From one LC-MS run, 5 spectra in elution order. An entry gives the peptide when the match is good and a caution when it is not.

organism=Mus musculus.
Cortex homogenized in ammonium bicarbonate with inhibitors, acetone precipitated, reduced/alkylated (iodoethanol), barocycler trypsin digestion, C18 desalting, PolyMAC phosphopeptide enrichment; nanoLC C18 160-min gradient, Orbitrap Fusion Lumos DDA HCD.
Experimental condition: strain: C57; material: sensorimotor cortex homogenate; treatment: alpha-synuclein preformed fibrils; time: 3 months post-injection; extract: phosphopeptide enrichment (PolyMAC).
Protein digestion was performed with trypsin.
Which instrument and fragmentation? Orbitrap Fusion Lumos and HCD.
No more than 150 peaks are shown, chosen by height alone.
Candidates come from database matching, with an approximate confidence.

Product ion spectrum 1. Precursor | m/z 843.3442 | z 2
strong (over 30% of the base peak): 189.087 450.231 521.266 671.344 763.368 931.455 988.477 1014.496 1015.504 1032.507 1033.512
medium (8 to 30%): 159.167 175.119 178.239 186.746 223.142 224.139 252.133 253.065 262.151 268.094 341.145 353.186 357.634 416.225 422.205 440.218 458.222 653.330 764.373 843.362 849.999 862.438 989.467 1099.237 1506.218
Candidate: TSTS[+79.9663]VTS[+79.9663]VNQASTSR - 60%; or TST[+79.9663]SVTS[+79.9663]VNQASTSR - 35%
Same sequence; the site is what is uncertain.
Protein: Gamma-aminobutyric acid type B receptor subunit 2 (Gabbr2, Q80T41)
Marked peaks (top candidate): 175.119 y1, 262.151 y2, 450.231 y4, 521.266 y5, 763.368 y7, 862.438 y8, 189.087 b2, 931.455 y9-H3PO4, 1032.507 y10-H3PO4, 458.222 b5-H3PO4, 764.373 y7+i, 1033.512 y10-H3PO4+i

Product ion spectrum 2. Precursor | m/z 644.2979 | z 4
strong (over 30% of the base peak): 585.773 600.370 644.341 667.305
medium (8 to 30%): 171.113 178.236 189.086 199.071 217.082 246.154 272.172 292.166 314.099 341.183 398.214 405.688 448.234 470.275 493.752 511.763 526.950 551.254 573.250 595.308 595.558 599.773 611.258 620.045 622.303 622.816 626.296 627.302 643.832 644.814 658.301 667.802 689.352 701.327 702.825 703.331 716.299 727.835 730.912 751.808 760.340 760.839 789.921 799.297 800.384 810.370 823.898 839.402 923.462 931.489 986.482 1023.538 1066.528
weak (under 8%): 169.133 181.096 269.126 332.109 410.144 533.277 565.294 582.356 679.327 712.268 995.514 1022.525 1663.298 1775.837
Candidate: AKTDHGAEIVYKS[+79.9663]PVVSGDTS[+79.9663]PR - 75%; or AKTDHGAEIVYKS[+79.9663]PVVSGDT[+79.9663]SPR - 10%; or anything else - 15%
Same sequence; the site is what is uncertain.
Protein: Microtubule-associated protein tau (Mapt, P10637)
Marked peaks (top candidate): 272.172 y2, 712.268 y6, 799.297 y7, 810.370 b8, 405.688 b8²⁺, 923.462 b9, 1022.525 b10, 511.763 b10²⁺, 1775.837 b16, 701.327 y7-H3PO4, 800.384 y8-H3PO4, 727.835 y13-H3PO4²⁺, 789.921 b15-H3PO4²⁺

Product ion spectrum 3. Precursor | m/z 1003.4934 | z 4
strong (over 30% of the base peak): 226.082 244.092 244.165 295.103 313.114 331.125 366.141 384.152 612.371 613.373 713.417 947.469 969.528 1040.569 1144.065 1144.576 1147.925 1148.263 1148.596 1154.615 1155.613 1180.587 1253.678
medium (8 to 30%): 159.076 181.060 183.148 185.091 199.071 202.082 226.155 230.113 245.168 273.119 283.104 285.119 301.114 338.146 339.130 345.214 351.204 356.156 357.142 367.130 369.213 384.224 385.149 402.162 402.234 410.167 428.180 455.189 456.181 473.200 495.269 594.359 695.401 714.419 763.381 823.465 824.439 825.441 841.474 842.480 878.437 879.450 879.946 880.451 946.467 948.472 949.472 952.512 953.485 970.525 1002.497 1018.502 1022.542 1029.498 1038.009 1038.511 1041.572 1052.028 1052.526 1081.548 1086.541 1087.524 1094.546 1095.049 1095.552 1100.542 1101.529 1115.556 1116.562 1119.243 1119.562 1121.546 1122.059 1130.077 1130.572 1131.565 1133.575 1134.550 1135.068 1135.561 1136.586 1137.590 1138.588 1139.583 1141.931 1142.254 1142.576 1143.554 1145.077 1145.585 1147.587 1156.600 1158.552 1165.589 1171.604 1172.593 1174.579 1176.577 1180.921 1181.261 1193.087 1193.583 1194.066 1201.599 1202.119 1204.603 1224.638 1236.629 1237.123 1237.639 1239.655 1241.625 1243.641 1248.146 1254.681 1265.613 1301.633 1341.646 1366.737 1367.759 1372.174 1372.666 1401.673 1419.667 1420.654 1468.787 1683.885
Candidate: ENSAAPS[+79.9663]PGRPQSASPAKEEQKSETLVNAQQTPLGTPK - 45%; or ENSAAPSPGRPQSAS[+79.9663]PAKEEQKSETLVNAQQTPLGTPK - 25%; or ENSAAPSPGRPQS[+79.9663]ASPAKEEQKSETLVNAQQTPLGTPK - 15%; or anything else - 15%
Same sequence; the site is what is uncertain.
Protein: Paralemmin-1 (Palm, Q9Z0P4)
Marked peaks (top candidate): 244.165 y2, 345.214 y3, 402.234 y4, 612.371 y6, 713.417 y7, 841.474 y8, 969.528 y9, 1040.569 y10, 1154.615 y11, 1253.678 y12, 1683.885 y16, 244.092 b2, 331.125 b3, 402.162 b4, 473.200 b5, 226.155 y2-H2O, 384.224 y4-H2O, 594.359 y6-H2O, 695.401 y7-H2O, 823.465 y8-H2O, 952.512 y9-NH3, 226.082 b2-H2O, 313.114 b3-H2O, 384.152 b4-H2O, 455.189 b5-H2O, 1419.667 b15-H3PO4, 1420.654 b27-NH3²⁺, 159.076 internal-SA, 185.091 internal-SP, 202.082 internal-NS, 230.113 internal-QT, 273.119 internal-NSA, 369.213 internal-TPLG, 245.168 y2+i, 613.373 y6+i, 714.419 y7+i, 842.480 y8+i, 970.525 y9+i, 1041.572 y10+i, 1155.613 y11+i, 1254.681 y12+i

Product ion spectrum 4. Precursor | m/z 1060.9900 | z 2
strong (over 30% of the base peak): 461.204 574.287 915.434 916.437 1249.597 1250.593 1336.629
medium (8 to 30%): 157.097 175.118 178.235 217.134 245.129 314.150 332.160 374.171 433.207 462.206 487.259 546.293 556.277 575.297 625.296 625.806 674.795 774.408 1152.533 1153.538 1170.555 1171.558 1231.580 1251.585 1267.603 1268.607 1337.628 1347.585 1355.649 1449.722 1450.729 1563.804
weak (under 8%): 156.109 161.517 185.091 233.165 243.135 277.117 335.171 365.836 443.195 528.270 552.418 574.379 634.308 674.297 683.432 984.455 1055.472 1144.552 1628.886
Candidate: SPFEIISPPAS[+79.9663]PPEMTGQR - 99%
PTMs: phosphorylation on S11
Precursor error: +0.2 ppm
Protein: Microtubule-associated protein 1A (Map1a, Q9QYR6)
Marked peaks: 175.118 y1, 915.434 y8, 1347.585 y12, 674.297 y12²⁺, 185.091 b2, 332.160 b3, 461.204 b4, 574.287 b5, 774.408 b7, 984.455 y9-H3PO4, 1152.533 y11-H3PO4, 1249.597 y12-H3PO4, 625.296 y12-H3PO4²⁺, 1336.629 y13-H3PO4, 1449.722 y14-H3PO4, 314.150 b3-H2O, 443.195 b4-H2O, 556.277 b5-H2O, 157.097 a2, 433.207 a4, 546.293 a5, 217.134 internal-PF-CO, 243.135 internal-EI, 245.129 internal-PF, 277.117 internal-FE, 374.171 internal-PFE, 462.206 b4+i, 916.437 y8+i, 1153.538 y11-H3PO4+i, 1250.593 y12-H3PO4+i, 1337.628 y13-H3PO4+i, 1450.729 y14-H3PO4+i

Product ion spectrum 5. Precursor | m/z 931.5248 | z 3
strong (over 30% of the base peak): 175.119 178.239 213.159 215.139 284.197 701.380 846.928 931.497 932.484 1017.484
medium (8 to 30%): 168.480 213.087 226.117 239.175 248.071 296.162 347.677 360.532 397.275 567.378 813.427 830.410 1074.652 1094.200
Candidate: VIALIGIATAADGLVTQYHALPVETQK - 60%; or anything else - 40%
Marked peaks: 701.380 y6, 213.159 b2, 284.197 b3, 397.275 b4, 567.378 b6